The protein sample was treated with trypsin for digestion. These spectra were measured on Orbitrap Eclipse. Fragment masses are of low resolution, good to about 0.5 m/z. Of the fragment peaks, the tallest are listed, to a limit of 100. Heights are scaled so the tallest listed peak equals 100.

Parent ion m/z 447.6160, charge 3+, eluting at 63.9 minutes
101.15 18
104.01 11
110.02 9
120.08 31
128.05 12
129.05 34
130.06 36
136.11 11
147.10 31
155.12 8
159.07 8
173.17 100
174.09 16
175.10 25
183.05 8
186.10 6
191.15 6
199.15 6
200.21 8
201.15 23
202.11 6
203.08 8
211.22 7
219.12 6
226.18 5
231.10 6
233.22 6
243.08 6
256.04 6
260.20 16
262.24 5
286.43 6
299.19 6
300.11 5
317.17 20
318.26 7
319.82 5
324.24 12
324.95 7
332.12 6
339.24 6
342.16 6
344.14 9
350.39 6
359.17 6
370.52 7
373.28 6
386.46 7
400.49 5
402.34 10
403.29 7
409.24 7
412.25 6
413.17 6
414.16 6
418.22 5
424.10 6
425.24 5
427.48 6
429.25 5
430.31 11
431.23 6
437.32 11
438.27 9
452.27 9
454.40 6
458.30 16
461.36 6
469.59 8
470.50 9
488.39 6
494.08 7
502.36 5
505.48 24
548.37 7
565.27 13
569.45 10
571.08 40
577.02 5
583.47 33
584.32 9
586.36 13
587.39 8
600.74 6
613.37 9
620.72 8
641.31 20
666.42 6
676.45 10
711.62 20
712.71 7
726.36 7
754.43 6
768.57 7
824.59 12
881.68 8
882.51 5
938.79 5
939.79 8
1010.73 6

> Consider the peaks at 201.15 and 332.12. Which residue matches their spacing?
The residue matching the gap of 130.97 is methionine (M), residue mass 131.04.

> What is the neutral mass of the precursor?
Neutral mass = 3 × (m/z − 1.00728) = 1339.826 Da.

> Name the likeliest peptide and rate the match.
TVMANLKPLILK (near certain)

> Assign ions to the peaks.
[(173.17, "a_2+"), (571.08, "y_10++"), (130.06, "y_1-NH3+"), (129.05, "y_1-H2O+"), (583.47, "y_5+"), (147.10, "y_1+"), (505.48, "y_9++"), (201.15, "b_2+"), (711.62, "y_6+"), (260.20, "y_2+"), (824.59, "y_7+"), (104.01, "imm M"), (584.32, "y_5+ 13C"), (183.05, "b_2-H2O+"), (712.71, "y_6+ 13C"), (332.12, "b_3+"), (373.28, "y_3+"), (938.79, "y_8+")]

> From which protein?
Myosin H (TGME49_243250, A0A125YQD4), residues 761 to 772.

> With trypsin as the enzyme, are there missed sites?
Count: 0.

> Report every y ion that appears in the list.
y1, y2, y3, y5, y6, y7, y8, y9 and y10.